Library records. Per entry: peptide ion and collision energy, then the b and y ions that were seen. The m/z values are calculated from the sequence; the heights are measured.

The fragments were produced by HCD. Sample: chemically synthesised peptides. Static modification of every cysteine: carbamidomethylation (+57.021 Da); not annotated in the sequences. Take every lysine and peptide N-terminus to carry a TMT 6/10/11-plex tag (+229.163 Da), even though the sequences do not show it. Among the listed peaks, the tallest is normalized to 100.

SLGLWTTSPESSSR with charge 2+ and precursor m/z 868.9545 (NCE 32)
- 175.119/33% (y1)
- 262.151/7% (y2)
- 317.202/73% (b1)
- 349.183/7% (y3)
- 430.286/49% (b2)
- 436.215/64% (y4)
- 487.308/71% (b3)
- 565.258/2% (y5)
- 600.392/100% (b4)
- 662.310/39% (y6)
- 749.342/28% (y7)
- 786.471/54% (b5)
- 850.390/37% (y8)
- 887.519/36% (b6)
- 951.438/70% (y9)
- 988.567/29% (b7)
- 1075.599/42% (b8)
- 1137.517/74% (y10)
- 1250.601/22% (y11)
- 1301.694/25% (b10)
- 1307.623/67% (y12)
- 1420.707/35% (y13)
- 1475.758/3% (b12)
- 1562.790/13% (b13)

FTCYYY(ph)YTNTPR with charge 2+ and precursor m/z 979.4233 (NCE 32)
- 175.119/27% (y1)
- 272.172/100% (y2)
- 373.219/33% (y3)
- 377.239/90% (b1)
- 478.286/54% (b2)
- 487.262/17% (y4)
- 588.310/10% (y5)
- 638.317/42% (b3)
- 751.373/17% (y6)
- 801.380/37% (b4)
- 964.444/44% (b5)
- 994.403/17% (y7)
- 1157.466/23% (y8)
- 1207.473/31% (b6)
- 1320.530/22% (y9)
- 1370.537/15% (b7)
- 1471.584/7% (b8)
- 1480.560/14% (y10)
- 1581.608/29% (y11)
- 1585.627/15% (b9)
- 1686.675/8% (b10)
- 1783.728/14% (b11)

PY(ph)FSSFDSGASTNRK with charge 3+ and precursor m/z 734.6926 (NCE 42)
- 376.276/100% (y1)
- 481.783/11% (y7++)
- 525.299/84% (y8++)
- 570.253/27% (b2)
- 699.862/9% (y11++)
- 717.321/23% (b3)
- 743.378/11% (y12++)
- 804.353/9% (b4)
- 816.913/6% (y13++)
- 834.500/12% (y5)
- 962.558/6% (y7)
- 1049.590/17% (y8)
- 1153.480/17% (b7)
- 1164.617/8% (y9)
- 1311.685/11% (y10)

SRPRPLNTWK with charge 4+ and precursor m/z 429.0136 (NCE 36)
- 237.155/12% (b2++)
- 312.870/2% (b6+++)
- 317.202/2% (b1)
- 350.884/16% (b7+++)
- 363.732/2% (b4++)
- 376.276/100% (y1)
- 384.566/6% (b8+++)
- 412.259/2% (b5++)
- 414.250/2% (y8+++)
- 446.593/6% (b9+++)
- 468.801/6% (b6++)
- 473.303/1% (b2)
- 525.822/18% (b7++)
- 562.355/49% (y2)
- 576.346/7% (b8++)
- 620.872/9% (y8++)
- 663.403/5% (y3)
- 669.386/2% (b9++)
- 777.446/1% (y4)

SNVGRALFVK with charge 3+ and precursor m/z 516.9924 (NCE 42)
- 317.202/15% (b1)
- 372.222/41% (b5++)
- 376.276/100% (y1)
- 407.740/5% (b6++)
- 431.245/47% (b2)
- 464.282/9% (b7++)
- 475.344/70% (y2)
- 481.821/2% (y6++)
- 510.332/5% (y7++)
- 530.314/35% (b3)
- 537.817/21% (b8++)
- 559.866/5% (y8++)
- 587.335/29% (b4)
- 616.887/6% (y9++)
- 622.413/63% (y3)
- 735.497/17% (y4)
- 743.436/2% (b5)
- 806.534/19% (y5)
- 927.557/2% (b7)
- 1074.626/4% (b8)

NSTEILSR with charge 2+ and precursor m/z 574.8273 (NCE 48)
- 175.119/100% (y1)
- 262.151/19% (y2)
- 344.213/18% (b1)
- 375.235/16% (y3)
- 431.245/13% (b2)
- 488.319/17% (y4)
- 532.293/23% (b3)
- 661.335/86% (b4)
- 718.409/6% (y6)
- 805.441/5% (y7)
- 887.504/2% (b6)